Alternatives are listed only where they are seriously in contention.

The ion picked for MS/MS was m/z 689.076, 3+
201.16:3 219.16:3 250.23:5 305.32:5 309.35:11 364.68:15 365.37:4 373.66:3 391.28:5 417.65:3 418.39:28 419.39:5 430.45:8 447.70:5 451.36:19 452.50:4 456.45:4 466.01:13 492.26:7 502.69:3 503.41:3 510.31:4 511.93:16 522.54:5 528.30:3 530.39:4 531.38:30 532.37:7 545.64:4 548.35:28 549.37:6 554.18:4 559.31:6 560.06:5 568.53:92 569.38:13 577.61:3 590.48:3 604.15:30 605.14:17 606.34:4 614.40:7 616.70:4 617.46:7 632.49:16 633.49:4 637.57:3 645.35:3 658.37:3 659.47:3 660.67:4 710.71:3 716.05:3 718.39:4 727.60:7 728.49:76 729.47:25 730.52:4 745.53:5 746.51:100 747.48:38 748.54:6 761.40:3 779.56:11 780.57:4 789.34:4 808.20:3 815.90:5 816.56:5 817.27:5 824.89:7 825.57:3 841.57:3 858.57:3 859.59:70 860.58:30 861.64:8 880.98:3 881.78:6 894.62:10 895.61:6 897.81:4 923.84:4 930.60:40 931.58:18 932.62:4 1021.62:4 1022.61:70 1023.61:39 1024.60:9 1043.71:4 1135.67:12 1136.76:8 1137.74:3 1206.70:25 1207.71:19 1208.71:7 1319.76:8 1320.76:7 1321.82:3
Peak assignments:
ion	m/z
y1 +K[+304.2054]	451.36
y2 +P	548.35
y3 +S[-18.0106]	617.46
y3++	309.35
y4 +E	746.51
y5 +L	859.59
y5++	430.45
y6 +A	930.60
y6++	466.01
y7 +L	1043.71
y7++	522.54
b1 +[+304.2054]-I	418.39
b2 +L	531.38
b3 +T	632.49
b4 +F	779.56
b5 +D	894.62
b6 +Q	1022.61
b6++	511.93
b7 +L	1135.67
b7++	568.53
b8 +A	1206.70
b8++	604.15
b9 +L	1319.76
y2-H2O	530.39
y4-H2O	728.49
y5-H2O	841.57
b1 M+1	419.39
y1 M+1	452.50
b2 M+1	532.37
y2 M+1	549.37
b3 M+1	633.49
y4 M+1	747.48
b4 M+1	780.57
y5 M+1	860.58
b5 M+1	895.61
y6 M+1	931.58
b6 M+1	1023.61
b7 M+1	1136.76
b8 M+1	1207.71
b9 M+1	1320.76
Matches:
- [+304.2054]-ILTFDQLALES[-18.0106]PK[+304.2054]	moderate
- [+304.2054]-ILTFDQLALE[-18.0106]SPK[+304.2054]	very low
The fragments leave the site open.
Source protein: Large ribosomal subunit protein eL18 (Rpl18, P12001)
Location: 120-132

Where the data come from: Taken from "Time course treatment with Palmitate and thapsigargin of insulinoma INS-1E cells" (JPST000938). The sample under study is from Rattus rattus. Sample conditions: material: INS-1E insulinoma cells; strain: INS-1E. Peptides were generated by digestion with trypsin. Acquisition details: instrument LTQ Orbitrap Velos, fragmentation CID. Fragment m/z values are accurate only to about 0.5.